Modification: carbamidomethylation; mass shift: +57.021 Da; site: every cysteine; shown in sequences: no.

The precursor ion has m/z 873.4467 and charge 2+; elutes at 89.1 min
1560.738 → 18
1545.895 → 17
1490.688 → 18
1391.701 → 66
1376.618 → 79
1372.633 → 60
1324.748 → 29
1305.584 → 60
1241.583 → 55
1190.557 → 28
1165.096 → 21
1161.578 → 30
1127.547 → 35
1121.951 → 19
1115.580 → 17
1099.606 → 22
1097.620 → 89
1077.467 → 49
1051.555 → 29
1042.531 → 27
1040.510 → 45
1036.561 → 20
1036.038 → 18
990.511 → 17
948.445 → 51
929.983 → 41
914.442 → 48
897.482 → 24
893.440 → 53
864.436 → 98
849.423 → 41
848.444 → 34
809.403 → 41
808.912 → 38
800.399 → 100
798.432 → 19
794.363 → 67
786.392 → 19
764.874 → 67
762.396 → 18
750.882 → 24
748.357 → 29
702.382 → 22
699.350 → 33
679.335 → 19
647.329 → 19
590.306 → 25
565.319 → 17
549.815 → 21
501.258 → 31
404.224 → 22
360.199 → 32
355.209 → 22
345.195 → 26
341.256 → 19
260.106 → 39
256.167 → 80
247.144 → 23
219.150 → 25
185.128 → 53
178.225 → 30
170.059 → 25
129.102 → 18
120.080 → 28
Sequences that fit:
1. ENVIRDAVTYTEHAK: 50%
2. ENVLRDAVTYTEHAK: 50%
I/L variants: identical fragment masses.
Interpreted peaks (first sequence):
1560.738 → 18 <unassigned>
1545.895 → 17 <unassigned>
1490.688 → 18 <unassigned>
1391.701 → 66 <b12>
1376.618 → 79 <unassigned>
1372.633 → 60 <unassigned>
1324.748 → 29 <unassigned>
1305.584 → 60 <unassigned>
1241.583 → 55 <unassigned>
1190.557 → 28 <unassigned>
1165.096 → 21 <unassigned>
1161.578 → 30 <b10>
1127.547 → 35 <unassigned>
1121.951 → 19 <unassigned>
1115.580 → 17 <unassigned>
1099.606 → 22 <unassigned>
1097.620 → 89 <unassigned>
1077.467 → 49 <unassigned>
1051.555 → 29 <unassigned>
1042.531 → 27 <unassigned>
1040.510 → 45 <unassigned>
1036.561 → 20 <unassigned>
1036.038 → 18 <unassigned>
990.511 → 17 <unassigned>
948.445 → 51 <unassigned>
929.983 → 41 <unassigned>
914.442 → 48 <unassigned>
897.482 → 24 <b8>
893.440 → 53 <unassigned>
864.436 → 98 <parent-H2O 2+>
849.423 → 41 <y7>
848.444 → 34 <unassigned>
809.403 → 41 <unassigned>
808.912 → 38 <y14 2+>
800.399 → 100 <b14 2+>
798.432 → 19 <unassigned>
794.363 → 67 <unassigned>
786.392 → 19 <unassigned>
764.874 → 67 <b13 2+>
762.396 → 18 <unassigned>
750.882 → 24 <unassigned>
748.357 → 29 <y6>
702.382 → 22 <unassigned>
699.350 → 33 <unassigned>
679.335 → 19 <unassigned>
647.329 → 19 <unassigned>
590.306 → 25 <unassigned>
565.319 → 17 <unassigned>
549.815 → 21 <unassigned>
501.258 → 31 <y9-H2O 2+>
404.224 → 22 <unassigned>
360.199 → 32 <unassigned>
355.209 → 22 <y3>
345.195 → 26 <unassigned>
341.256 → 19 <unassigned>
260.106 → 39 <unassigned>
256.167 → 80 <unassigned>
247.144 → 23 <unassigned>
219.150 → 25 <unassigned>
185.128 → 53 <unassigned>
178.225 → 30 <unassigned>
170.059 → 25 <unassigned>
129.102 → 18 <y1-H2O>
120.080 → 28 <unassigned>

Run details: Taxon: Mus musculus. Pelleted small EVs lysed in 2% SDS, BCA quantified, trypsin digested overnight; nanoLC-MS/MS on Orbitrap Fusion Lumos in data-dependent mode; MaxQuant/Andromeda search against mouse SwissProt, label-free with match between runs. Proteins were subjected to digestion with trypsin. The instrument was Orbitrap Fusion Lumos, and the fragmentation method was HCD.